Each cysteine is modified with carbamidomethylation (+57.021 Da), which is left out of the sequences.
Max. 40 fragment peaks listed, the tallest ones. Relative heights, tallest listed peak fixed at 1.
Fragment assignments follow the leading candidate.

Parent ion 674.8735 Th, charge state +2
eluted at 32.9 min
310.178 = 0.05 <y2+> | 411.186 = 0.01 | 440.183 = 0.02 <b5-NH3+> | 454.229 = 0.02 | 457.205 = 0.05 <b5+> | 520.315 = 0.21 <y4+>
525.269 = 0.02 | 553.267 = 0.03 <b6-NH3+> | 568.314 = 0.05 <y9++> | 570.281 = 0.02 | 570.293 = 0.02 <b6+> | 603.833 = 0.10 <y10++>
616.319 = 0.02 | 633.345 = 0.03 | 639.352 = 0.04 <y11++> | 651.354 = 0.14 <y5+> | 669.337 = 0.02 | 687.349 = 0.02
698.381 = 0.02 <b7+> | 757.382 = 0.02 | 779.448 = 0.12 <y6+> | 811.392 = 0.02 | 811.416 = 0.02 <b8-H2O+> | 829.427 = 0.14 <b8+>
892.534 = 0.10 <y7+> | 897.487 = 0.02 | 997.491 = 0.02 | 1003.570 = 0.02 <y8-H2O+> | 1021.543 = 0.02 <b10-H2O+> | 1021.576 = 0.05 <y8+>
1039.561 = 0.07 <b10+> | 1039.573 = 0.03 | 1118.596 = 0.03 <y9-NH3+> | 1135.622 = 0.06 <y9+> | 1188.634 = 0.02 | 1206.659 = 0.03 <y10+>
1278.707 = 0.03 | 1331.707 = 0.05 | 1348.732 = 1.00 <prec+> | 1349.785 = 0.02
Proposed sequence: AAANELKMPLYK
Reliability: 99%
Chemical formula: C61H101N15O17S | Matched intensity: 85% | Cleavages seen: 9 of 11 | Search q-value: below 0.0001 | Source protein: Enolase (eno, A0A3M7TCH9) | Position in protein: 120-131 | Taxon: Chryseobacterium nematophagum | Precursor neutral mass: 1347.732 Da | Order taken from the database: P9-L10, Y11-K12

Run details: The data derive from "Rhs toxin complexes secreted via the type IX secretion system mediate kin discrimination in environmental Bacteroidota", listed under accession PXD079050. Organism: Chryseobacterium nematophagum. Experimental condition: material: culture supernatant (secreted proteins); time: overnight culture; extract: TCA precipitation. Proteins were subjected to digestion with trypsin. Recorded on timsTOF HT.